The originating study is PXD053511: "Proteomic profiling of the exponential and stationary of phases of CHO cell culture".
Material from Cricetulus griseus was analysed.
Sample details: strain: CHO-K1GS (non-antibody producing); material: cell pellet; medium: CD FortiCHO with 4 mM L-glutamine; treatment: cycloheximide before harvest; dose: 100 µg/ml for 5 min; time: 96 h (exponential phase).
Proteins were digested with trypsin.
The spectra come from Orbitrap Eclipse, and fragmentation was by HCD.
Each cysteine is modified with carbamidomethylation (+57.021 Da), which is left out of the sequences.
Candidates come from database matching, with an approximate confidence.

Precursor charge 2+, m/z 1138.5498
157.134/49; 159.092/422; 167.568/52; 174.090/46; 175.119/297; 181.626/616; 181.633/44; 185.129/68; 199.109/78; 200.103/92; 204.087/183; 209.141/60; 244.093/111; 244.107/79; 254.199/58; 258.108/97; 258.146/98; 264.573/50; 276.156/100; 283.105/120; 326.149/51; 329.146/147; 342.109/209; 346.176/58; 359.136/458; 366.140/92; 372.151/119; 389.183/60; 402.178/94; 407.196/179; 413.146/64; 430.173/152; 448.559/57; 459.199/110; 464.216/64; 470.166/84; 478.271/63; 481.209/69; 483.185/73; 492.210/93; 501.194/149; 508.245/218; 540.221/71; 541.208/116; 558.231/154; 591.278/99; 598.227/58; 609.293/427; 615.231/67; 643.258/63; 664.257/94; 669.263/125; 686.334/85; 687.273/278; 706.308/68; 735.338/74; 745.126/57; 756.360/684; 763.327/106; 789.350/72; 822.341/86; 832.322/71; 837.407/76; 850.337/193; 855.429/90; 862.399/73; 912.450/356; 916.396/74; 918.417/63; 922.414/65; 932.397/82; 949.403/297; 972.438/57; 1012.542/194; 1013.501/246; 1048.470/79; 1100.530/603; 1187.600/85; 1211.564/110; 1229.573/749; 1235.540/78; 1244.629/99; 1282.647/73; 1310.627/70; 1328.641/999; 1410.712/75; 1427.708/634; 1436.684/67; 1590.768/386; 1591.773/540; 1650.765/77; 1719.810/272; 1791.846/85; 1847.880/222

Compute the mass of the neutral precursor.
First m/z − 1.00728, then × 2: 2275.085 Da.

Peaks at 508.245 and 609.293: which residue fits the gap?
The two peaks differ by 101.048; this matches threonine (T), residue mass 101.048.

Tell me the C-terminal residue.
Lysine, symbol K.

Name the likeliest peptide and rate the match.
{"KGGDAGAEYVVESTGVFTTMEK": "firm, 99%"}

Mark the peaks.
y(2) +EK (276.16) | y(3) +M (407.20) | y(4) +T (508.25) | y(5) +T (609.29) | y(6) +F (756.36) | y(7) +V (855.43) | y(8) +G (912.45) | y(9) +T (1013.50) | y(10) +S (1100.53) | y(11) +E (1229.57) | y(12) +V (1328.64) | y(13) +V (1427.71) | y(14) +Y (1590.77) | y(15) +E (1719.81) | y(17) +GA (1847.88) | y(2)-H2O (258.15) | y(3)-H2O (389.18) | y(5)-H2O (591.28) | y(11)-H2O (1211.56) | y(12)-H2O (1310.63) | b(17)-NH3 (1650.77) | internal-AGA (200.10) | internal-GDA (244.09) | internal-GAE (258.11) | internal-AGAE (329.15) | internal-FTTM (481.21) | y(14)+i (1591.77)

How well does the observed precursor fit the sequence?
The expected m/z is 1138.5412, making the error +7.6 ppm.